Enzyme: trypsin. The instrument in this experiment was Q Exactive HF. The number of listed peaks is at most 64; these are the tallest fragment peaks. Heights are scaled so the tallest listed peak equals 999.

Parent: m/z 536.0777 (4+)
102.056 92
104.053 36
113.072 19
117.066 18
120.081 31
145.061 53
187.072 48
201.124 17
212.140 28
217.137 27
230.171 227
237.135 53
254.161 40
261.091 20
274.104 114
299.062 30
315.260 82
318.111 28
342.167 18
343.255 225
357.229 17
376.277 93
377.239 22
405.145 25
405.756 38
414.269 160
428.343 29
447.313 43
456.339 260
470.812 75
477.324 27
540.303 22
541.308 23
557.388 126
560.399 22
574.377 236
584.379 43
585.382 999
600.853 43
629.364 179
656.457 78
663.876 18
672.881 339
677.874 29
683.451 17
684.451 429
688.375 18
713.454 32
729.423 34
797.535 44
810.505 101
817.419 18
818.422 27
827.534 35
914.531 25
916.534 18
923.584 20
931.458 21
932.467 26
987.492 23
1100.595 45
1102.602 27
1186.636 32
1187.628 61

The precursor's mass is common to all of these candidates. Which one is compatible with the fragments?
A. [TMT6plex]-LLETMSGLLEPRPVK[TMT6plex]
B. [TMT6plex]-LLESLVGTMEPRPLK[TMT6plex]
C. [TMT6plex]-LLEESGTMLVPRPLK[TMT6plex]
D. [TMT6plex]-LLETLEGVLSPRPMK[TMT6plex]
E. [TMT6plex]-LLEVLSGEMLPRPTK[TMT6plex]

E, namely [TMT6plex]-LLEVLSGEMLPRPTK[TMT6plex]. Series b and y, matched ions: 4 for A, 6 for B, 4 for C, 5 for D and 15 for E.

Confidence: 0.99
Fragment assignments: immonium E at 102.056, immonium M at 104.053, internal-SG-CO at 117.066, internal-SG at 145.061, internal-GE at 187.072, internal-LS at 201.124, tag ion at 230.171, internal-PR at 254.161, internal-EM at 261.091, internal-SGE at 274.104, a1 at 315.260, internal-GEM at 318.111, b1 at 343.255, y4-NH3²⁺ at 357.229, y1 at 376.277, internal-SGEM at 405.145, y5-NH3²⁺ at 405.756, y5²⁺ at 414.269, a2 at 428.343, b2 at 456.339, y6²⁺ at 470.812, y2 at 477.324, a3 at 557.388, y3 at 574.377, b3 at 585.382, y8²⁺ at 600.853, y9²⁺ at 629.364, a4 at 656.457, y10-H2O²⁺ at 663.876, y10²⁺ at 672.881, b4 at 684.451, y4-NH3 at 713.454, y11²⁺ at 729.423, b5 at 797.535, y5-NH3 at 810.505, y5 at 827.534, b7-H2O at 923.584